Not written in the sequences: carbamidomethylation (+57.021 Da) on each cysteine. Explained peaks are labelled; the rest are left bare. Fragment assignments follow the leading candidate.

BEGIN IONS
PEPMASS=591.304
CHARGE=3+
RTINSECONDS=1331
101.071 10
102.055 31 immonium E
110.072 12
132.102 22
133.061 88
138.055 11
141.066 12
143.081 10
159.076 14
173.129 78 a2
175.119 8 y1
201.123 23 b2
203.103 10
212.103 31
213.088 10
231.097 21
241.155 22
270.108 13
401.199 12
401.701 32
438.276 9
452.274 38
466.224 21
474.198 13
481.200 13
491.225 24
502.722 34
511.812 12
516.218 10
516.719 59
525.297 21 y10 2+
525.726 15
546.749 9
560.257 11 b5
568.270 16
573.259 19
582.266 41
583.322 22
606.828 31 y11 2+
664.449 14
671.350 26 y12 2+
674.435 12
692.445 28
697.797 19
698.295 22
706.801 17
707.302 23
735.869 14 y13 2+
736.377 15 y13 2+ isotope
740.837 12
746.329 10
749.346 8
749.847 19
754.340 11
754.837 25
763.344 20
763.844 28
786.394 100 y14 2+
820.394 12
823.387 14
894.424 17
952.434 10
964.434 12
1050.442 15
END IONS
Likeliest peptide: TVTEEYPERPGPVAAR
Reliability: 90%
PTMs: none | Molecular formula: C77H122N22O26 | Theoretical neutral mass: 1770.8901 Da | Matched intensity: 26% | Bonds covered: 6 of 15 | Source protein: NADH-quinone oxidoreductase subunit I (nuoI, P9WJG9) | Protein positions: 49-64

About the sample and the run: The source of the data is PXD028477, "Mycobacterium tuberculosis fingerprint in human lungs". Organisms in this study: Homo sapiens and Mycobacterium tuberculosis H37Rv. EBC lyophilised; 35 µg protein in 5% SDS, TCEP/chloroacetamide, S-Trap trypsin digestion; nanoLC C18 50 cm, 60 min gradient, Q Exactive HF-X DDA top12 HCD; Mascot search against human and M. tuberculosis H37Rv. Sample conditions: material: exhaled breath condensate; extract: total protein, trypsin digest. The peptides come from proteins digested with trypsin. MS/MS acquired on Q Exactive HF-X.